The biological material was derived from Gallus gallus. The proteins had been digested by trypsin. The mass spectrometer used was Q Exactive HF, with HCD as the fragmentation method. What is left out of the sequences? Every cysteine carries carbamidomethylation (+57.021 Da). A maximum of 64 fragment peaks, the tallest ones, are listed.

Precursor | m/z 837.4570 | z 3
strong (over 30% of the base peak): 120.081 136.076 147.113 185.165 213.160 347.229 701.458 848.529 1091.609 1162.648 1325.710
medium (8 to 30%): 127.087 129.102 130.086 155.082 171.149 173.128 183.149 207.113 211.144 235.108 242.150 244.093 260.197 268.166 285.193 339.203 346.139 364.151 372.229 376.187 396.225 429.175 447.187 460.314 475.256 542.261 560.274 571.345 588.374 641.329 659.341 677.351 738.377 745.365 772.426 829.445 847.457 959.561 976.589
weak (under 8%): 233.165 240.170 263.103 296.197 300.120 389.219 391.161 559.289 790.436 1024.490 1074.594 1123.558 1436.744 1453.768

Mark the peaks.
147.113 y1, 260.197 y2, 347.229 y3, 460.314 y4, 588.374 y5, 701.458 y6, 848.529 y7, 976.589 y8, 1091.609 y9, 1162.648 y10, 1325.710 y11, 1453.768 y12, 213.160 b2, 475.256 b4, 677.351 b6, 790.436 b7, 847.457 b8, 129.102 y1-H2O, 130.086 y1-NH3, 571.345 y5-NH3, 959.561 y8-NH3, 1074.594 y9-NH3, 1436.744 y12-NH3, 659.341 b6-H2O, 772.426 b7-H2O, 829.445 b8-H2O, 185.165 a2, 127.087 GP-CO internal, 155.082 GP internal, 183.149 PL-CO internal, 207.113 YA-CO internal, 211.144 PL internal, 235.108 YA internal, 242.150 LQ internal, 244.093 DQ internal, 263.103 FD internal, 268.166 IGP internal, 339.203 PLQ internal, 346.139 FDT-H2O internal, 364.151 FDT internal, 376.187 LFD internal, 389.219 QFL internal, 391.161 DQF internal, 396.225 GPLQ internal, 120.081 immonium F, 136.076 immonium Y

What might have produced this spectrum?
1) VLFDTTIGPLQYADQFLQLSIK	near certain, 99%

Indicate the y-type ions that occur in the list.
y1, y2, y3, y4, y5, y6, y7, y8, y9, y10, y11 and y12.